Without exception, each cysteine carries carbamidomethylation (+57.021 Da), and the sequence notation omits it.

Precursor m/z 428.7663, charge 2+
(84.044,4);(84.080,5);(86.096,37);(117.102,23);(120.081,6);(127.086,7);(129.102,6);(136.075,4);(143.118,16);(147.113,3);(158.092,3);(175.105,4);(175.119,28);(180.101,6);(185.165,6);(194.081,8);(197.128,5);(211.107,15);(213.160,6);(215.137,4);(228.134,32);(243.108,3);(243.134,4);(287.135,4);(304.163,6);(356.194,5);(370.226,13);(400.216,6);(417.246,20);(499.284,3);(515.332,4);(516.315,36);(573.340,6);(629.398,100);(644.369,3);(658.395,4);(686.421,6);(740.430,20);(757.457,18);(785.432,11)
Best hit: VQLVLER, 0.99
Modified residues: none; Calculated mass: 855.5178 Da; Explained intensity: 73%; Backbone bonds with an ion: 6 of 6; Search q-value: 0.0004; Protein: Serine protease (TGME49_290840, S8F082); Neutral mass: 855.518 Da; Order not fixed by the main ion series: none
Labelled peaks:
84.04,Imm-E-H2O
86.10,Imm-L/I
158.09,y_1-NH3
175.12,y_1
185.17,int. LV-CO
211.11,b_2-NH3
213.16,int. LV
215.14,int. LE-CO
228.13,b_2
243.13,int. LE
287.14,y_2-NH3
304.16,y_2
370.23,y_6-H2O++
400.22,y_3-NH3
417.25,y_3
499.28,y_4-NH3
516.32,y_4
629.40,y_5
740.43,y_6-NH3
757.46,y_6

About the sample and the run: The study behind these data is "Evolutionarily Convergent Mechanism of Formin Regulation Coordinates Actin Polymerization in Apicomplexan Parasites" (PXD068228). Biological source: Toxoplasma gondii ME49. Experimental condition: strain: ME49; extract: in-gel tryptic digest. Digestion enzyme: trypsin. Mass spectrometer: Orbitrap Eclipse.